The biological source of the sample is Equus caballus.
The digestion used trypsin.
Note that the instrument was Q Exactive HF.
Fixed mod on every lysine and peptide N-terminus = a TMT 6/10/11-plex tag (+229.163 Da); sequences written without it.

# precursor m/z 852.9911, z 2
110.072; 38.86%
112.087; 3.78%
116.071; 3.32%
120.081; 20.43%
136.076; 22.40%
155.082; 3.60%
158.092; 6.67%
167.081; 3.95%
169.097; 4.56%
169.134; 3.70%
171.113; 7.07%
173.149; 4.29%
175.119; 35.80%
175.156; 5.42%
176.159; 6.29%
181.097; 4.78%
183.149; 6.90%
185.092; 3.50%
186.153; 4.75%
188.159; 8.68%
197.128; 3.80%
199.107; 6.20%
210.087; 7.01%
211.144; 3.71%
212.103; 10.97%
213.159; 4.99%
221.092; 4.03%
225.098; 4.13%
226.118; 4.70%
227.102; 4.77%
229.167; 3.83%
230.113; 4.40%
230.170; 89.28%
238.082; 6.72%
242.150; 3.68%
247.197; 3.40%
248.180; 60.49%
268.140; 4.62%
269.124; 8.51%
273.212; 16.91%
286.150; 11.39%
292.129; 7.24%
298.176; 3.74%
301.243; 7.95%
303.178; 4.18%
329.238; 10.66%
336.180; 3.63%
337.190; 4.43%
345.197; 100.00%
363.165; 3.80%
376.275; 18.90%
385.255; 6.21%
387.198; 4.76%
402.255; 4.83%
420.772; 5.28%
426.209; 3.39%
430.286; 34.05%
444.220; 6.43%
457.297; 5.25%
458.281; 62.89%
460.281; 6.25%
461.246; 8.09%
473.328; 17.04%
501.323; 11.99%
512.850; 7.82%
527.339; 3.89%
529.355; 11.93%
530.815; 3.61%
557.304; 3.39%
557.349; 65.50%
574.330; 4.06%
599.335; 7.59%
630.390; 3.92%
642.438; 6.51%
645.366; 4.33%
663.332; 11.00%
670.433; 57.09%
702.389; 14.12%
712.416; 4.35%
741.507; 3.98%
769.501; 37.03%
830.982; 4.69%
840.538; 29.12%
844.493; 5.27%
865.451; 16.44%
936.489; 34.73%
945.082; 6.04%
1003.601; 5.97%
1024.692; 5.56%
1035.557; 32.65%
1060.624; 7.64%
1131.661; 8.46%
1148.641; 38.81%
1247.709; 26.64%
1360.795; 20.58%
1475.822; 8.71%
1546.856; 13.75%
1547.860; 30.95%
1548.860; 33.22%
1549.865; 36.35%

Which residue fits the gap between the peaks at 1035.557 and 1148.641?
The observed gap, 113.084, agrees with the residue mass of leucine or isoleucine (L/I), 113.084.

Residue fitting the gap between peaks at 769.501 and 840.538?
gap=71.037; residue=alanine (A); residue mass=71.037

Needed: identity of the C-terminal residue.
Arginine [R].

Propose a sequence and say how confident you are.
DIVLVAYGALGTQR - 0.99

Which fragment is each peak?
175.12: y1 | 303.18: y2 | 461.25: y4 | 574.33: y5 | 645.37: y6 | 702.39: y7 | 865.45: y8 | 936.49: y9 | 1035.56: y10 | 1148.64: y11 | 1247.71: y12 | 1360.80: y13 | 345.20: b1 | 458.28: b2 | 557.35: b3 | 670.43: b4 | 769.50: b5 | 840.54: b6 | 1003.60: b7 | 1060.62: b8 | 1131.66: b9 | 158.09: y1-NH3 | 286.15: y2-NH3 | 387.20: y3-NH3 | 444.22: y4-NH3 | 557.30: y5-NH3 | 430.29: a2 | 529.36: a3 | 642.44: a4 | 741.51: a5 | 171.11: int(VA) | 212.10: int(TQ-H2O) | 213.16: int(IV) | 221.09: int(YG) | 230.11: int(TQ) | 242.15: int(GAL) | 292.13: int(AYG) | 363.17: int(AYGA) | 112.09: imm. R-NH3 | 136.08: imm. Y | 230.17: tag ion

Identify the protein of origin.
Aldo-keto reductase family 1 member C23-like protein (PGFS, Q6W8P9), residues 210 to 223 (shared; other genes: 1).

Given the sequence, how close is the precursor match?
Theoretical m/z 852.9959; mass error -5.7 ppm.